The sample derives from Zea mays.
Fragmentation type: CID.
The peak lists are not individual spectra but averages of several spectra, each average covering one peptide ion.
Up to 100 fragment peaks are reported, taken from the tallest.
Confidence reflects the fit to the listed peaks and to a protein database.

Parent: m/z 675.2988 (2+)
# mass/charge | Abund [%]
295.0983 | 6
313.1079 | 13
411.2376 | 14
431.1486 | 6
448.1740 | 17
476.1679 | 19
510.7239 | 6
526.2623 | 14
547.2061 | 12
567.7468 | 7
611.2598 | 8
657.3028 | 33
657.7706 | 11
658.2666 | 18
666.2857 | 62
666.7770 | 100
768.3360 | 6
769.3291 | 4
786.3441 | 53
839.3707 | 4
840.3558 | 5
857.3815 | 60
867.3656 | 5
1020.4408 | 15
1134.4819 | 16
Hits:
1. QSNYAEMDHVR 99%
PTMs: none
Molecular formula: C55H84N18O20S
Monoisotopic mass: 1348.5830 Da
Source protein: Pyruvate, phosphate dikinase regulatory protein, chloroplastic (PDRP1, Q195N6)
Residues: 363-373
Order not fixed by the main ion series: H9-R11
Assignments: 411.2376 = y3 | 526.2623 = y4 | 657.3028 = y5 | 786.3441 = y6 | 857.3815 = y7 | 1020.4408 = y8 | 510.7239 = y8++ | 1134.4819 = y9 | 567.7468 = y9++ | 611.2598 = y10++ | 768.3360 = y6-H2O | 839.3707 = y7-H2O | 840.3558 = y7-NH3 | 313.1079 = b3-NH3 | 476.1679 = b4-NH3 | 547.2061 = b5-NH3 | 666.2857 = precursor-H2O++ | 666.7770 = precursor-NH3++ | 769.3291 = y6-H2O isotope